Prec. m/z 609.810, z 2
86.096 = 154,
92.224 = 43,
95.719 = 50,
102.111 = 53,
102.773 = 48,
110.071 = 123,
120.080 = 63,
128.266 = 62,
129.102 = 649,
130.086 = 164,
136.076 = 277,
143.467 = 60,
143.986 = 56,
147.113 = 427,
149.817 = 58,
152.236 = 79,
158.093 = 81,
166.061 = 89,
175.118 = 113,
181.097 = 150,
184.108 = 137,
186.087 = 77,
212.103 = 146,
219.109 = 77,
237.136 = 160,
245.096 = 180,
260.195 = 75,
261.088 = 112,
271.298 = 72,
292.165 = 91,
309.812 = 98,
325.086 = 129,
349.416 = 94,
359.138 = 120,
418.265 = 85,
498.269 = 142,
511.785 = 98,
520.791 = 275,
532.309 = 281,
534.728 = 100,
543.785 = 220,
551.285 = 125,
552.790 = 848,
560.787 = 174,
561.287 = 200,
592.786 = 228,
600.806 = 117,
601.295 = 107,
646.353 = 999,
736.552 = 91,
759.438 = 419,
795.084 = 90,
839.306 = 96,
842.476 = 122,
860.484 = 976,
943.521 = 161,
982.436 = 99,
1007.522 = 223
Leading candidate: NPM[+15.9949]TINGGGTLK - almost certain
Mods: oxidation on M3 | Calculated monoisotopic mass: 1217.6074 Da | Share of listed intensity explained: 65% | Observed mass: 1217.605 Da | Stretches of unproven order: G9-T10
Labelled peaks:
* 646.353 = y7
* 860.484 = y9
* 552.790 = y11^2
* 129.102 = y1-18
* 147.113 = y1
* 759.438 = y8
* 532.309 = y6
* 520.791 = y11-64^2
* 1007.522 = y10
* 543.785 = y11-18^2
* 245.096 = internal-PM[+15.9949]
* 130.086 = y1-17
* 943.521 = y10-64
* 86.096 = L/I immonium
* 212.103 = b2
* 184.108 = a2
* 842.476 = y9-18
* 359.138 = b3
* 600.806 = precursor-18^2
* 601.295 = precursor-17^2
* 418.265 = y4
* 260.195 = y2

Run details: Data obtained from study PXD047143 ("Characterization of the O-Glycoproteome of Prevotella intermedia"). Biological source: Prevotella intermedia ATCC 25611 = DSM 20706. Sample conditions: strain: ATCC 25611. Proteins were cut into peptides with trypsin. Mass spectrometer: Orbitrap Fusion Lumos.